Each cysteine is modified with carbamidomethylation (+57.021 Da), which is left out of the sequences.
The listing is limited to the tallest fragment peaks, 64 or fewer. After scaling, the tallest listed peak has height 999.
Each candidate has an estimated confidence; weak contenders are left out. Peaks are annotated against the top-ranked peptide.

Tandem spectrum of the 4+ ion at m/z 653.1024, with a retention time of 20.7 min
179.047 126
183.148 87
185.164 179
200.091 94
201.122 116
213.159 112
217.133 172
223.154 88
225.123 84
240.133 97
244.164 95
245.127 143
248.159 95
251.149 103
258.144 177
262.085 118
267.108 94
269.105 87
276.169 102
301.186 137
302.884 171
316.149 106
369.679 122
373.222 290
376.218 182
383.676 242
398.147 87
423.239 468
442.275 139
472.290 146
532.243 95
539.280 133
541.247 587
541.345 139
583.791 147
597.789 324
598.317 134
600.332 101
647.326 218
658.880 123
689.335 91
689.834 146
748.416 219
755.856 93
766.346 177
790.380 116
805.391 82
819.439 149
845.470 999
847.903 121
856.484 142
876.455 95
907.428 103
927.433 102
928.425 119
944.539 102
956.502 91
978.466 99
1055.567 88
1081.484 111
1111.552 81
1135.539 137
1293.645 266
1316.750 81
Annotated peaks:
m/z 248.159: y2
m/z 748.416: y7
m/z 845.470: y8
m/z 423.239: y8++
m/z 944.539: y9
m/z 1316.750: y12
m/z 658.880: y12++
m/z 766.346: b7
m/z 383.676: b7++
m/z 1081.484: b10
m/z 541.247: b10++
m/z 597.789: b11++
m/z 1293.645: b12
m/z 647.326: b12++
m/z 532.243: b10-H2O++
m/z 185.164: internal IV-CO
m/z 201.122: internal LS
m/z 213.159: internal IV
m/z 217.133: internal PF-CO
m/z 223.154: internal HL-CO
m/z 245.127: internal PF
m/z 251.149: internal HL
m/z 276.169: internal FK
m/z 316.149: internal LSD
m/z 373.222: internal PFK
m/z 472.290: internal VPFK
m/z 598.317: internal PGKDTV
Best candidate: KAQDEGHLSDIVPFKVPGKDTVTK
Estimated confidence: good, 90%
PTMs: none
Formula: C116H189N31O37
Intensity explained: 58%
Bonds covered: 8 of 23
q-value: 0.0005
Order taken from the database: K1-H7, L8-D10, P13-K15, G18-V22, T23-K24

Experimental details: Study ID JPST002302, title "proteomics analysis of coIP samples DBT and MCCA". The sample under study is from Mus musculus. Digested with trypsin. Instrument: Q Exactive, HCD.